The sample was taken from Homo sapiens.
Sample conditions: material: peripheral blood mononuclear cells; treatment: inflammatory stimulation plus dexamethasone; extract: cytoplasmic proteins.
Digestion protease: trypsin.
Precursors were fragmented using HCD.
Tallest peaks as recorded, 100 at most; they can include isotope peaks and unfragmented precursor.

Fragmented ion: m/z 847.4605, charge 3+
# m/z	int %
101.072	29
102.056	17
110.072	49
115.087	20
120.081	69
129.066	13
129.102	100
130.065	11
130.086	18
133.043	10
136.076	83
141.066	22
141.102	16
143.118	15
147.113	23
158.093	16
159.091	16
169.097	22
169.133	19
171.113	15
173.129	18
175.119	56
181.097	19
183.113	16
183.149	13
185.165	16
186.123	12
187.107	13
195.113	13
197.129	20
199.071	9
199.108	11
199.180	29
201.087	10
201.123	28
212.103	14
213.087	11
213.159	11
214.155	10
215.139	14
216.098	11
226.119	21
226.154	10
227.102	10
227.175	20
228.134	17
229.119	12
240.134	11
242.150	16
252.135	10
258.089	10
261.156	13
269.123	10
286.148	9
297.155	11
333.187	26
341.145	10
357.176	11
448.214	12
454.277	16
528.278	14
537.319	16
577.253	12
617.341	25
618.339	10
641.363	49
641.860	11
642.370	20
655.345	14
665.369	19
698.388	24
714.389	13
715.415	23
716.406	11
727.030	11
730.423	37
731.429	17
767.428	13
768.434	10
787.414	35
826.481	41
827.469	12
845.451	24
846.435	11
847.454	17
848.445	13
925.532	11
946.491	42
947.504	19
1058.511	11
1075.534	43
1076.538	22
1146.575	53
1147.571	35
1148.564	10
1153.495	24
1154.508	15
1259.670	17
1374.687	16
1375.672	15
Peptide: ERELLGKVQLDLAETDLSQGVAR
Confidence in the match: confident
Molecular formula: C108H186N32O38 | Calculated monoisotopic mass: 2539.3606 Da | Explained intensity: 34% | Backbone bonds with an ion: 15 of 22 | Source protein: Extended synaptotagmin-1 (ESYT1, Q9BSJ8)
Interpreted peaks: imm Q at 101.072, a1 at 102.056, y1-17 at 158.093, y1 at 175.119, GVA internal at 228.134, b2-17 at 269.123, b2 at 286.148, QLD internal at 357.176, b8-18^2+ at 454.277, b4 at 528.278, y6 at 617.341, y6 iso1 at 618.339, b5 at 641.363, b5 iso1 at 642.370, b6 at 698.388, y7 at 730.423, y7 iso1 at 731.429, b7 at 826.481, y8 at 845.451, b8 at 925.532, y9 at 946.491, y10-17 at 1058.511, y10 at 1075.534, y10 iso1 at 1076.538, y11 at 1146.575, y11 iso1 at 1147.571, y12 at 1259.670, y13 at 1374.687